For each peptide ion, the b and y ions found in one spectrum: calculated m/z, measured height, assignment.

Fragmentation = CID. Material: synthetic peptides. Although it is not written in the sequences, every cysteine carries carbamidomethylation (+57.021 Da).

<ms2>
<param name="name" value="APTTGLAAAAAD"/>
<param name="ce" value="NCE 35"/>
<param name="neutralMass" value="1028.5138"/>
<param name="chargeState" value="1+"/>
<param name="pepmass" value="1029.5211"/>
<mzs>371.193 541.298 612.335 683.372 754.409 760.384 825.446 861.431 896.484</mzs>
<intensities>10 120 200 310 579 40 999 20 779</intensities>
<ion>"b4" "b6" "b7" "b8" "b9" "y9" "b10" "y10" "b11"</ion>
</ms2>

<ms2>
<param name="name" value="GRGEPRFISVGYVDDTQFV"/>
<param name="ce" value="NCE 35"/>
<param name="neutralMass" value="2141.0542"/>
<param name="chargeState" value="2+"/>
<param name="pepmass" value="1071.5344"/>
<mzs>400.194 653.348 660.346 709.881 767.394 800.416 824.908 871.941 875.431 936.462 939.461 964.973 986.447 1000.532 1012.995 1043.468 1742.875 1928.939</mzs>
<intensities>100 10 20 30 649 20 999 30 10 30 50 20 20 10 40 40 130 20</intensities>
<ion>"b4" "b6" "b12++" "b13++" "b14++" "b7" "b15++" "y15++" "b16++" "y16++" "b17++" "y17++" "y8" "b9" "b18++" "y9" "y15" "y17"</ion>
</ms2>

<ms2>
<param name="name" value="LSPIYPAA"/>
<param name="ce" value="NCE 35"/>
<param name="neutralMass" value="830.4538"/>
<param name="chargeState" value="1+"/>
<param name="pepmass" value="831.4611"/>
<mzs>258.145 298.176 411.260 421.208 574.324 631.345 671.376 742.413</mzs>
<intensities>70 30 100 80 879 999 60 170</intensities>
<ion>"y3" "b3" "b4" "y4" "b5" "y6" "b6" "b7"</ion>
</ms2>

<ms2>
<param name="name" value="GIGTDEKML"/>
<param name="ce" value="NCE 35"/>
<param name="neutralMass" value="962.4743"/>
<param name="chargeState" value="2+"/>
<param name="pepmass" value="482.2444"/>
<mzs>171.113 228.134 263.142 329.182 351.177 391.237 397.192 416.697 444.209 453.734 520.280 573.251 635.307 701.346 736.355 793.376 832.387</mzs>
<intensities>180 50 90 110 30 50 150 210 90 70 120 30 240 110 110 999 599</intensities>
<ion>"b2" "b3" "y2" "b4" "b7++" "y3" "y7++" "b8++" "b5" "y8++" "y4" "b6" "y5" "b7" "y6" "y7" "b8"</ion>
</ms2>

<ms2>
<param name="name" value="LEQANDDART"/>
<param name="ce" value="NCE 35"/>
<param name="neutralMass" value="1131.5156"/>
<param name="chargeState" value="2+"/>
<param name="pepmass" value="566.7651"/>
<mzs>243.134 276.167 347.204 371.193 442.230 445.702 462.231 507.236 510.223 556.273 577.258 671.299 691.301 762.338 786.326 857.364 890.396</mzs>
<intensities>480 266 480 291 278 986 392 771 101 228 303 101 557 923 405 63 999</intensities>
<ion>"b2" "y2" "y3" "b3" "b4" "y8++" "y4" "b9++" "y9++" "b5" "y5" "b6" "y6" "y7" "b7" "b8" "y8"</ion>
</ms2>

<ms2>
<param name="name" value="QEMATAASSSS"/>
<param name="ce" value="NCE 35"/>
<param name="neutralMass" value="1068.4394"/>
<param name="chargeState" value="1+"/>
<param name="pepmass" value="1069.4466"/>
<mzs>438.183 509.220 561.234 610.268 632.271 681.305 703.308 790.340 812.345 877.372 941.388 964.404</mzs>
<intensities>48 159 206 380 285 254 571 714 222 555 63 999</intensities>
<ion>"y5" "y6" "b5" "y7" "b6" "y8" "b7" "b8" "y9" "b9" "y10" "b10"</ion>
</ms2>